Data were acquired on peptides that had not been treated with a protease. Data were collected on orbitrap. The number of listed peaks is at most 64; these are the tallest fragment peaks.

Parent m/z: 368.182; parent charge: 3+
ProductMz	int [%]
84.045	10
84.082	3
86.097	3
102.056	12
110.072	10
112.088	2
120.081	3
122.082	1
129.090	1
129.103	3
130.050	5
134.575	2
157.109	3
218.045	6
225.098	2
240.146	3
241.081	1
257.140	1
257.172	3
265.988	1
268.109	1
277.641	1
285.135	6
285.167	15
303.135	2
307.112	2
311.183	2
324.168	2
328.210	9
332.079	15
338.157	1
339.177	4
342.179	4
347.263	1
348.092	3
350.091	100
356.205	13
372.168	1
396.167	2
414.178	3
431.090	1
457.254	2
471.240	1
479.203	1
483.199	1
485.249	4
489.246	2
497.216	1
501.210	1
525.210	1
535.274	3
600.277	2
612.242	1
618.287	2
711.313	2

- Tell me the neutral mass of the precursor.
  It comes to 1101.524 Da, via (m/z − 1.00728) × 3.

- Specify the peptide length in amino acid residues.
  9 residues long.

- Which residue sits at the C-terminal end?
  Valine (V)

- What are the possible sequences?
  RQAEEFHSV
Probability: 99%

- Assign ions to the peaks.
  342.179 y3
489.246 y4
618.287 y5
285.167 b2
356.205 b3
485.249 b4
324.168 y3-H2O
471.240 y4-H2O
600.277 y5-H2O
134.575 b2-NH3++
339.177 b3-NH3
257.172 a2
328.210 a3
457.254 a4
372.168 int. FHS
396.167 int. EFH-H2O
414.178 int. EFH
501.210 int. EFHS
84.045 Imm-E-H2O
102.056 Imm-E
110.072 Imm-H
112.088 Imm-R-NH3
120.081 Imm-F

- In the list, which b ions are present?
  b2, b3 and b4.

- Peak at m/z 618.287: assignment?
  m/z: 618.287 | Ion: y5 | Description: the last 5 residues (EFHSV), charge 1+

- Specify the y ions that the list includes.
  y3, y4 and y5.

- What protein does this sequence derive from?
  Dystonin (DST, Q03001), residues 6922 to 6930.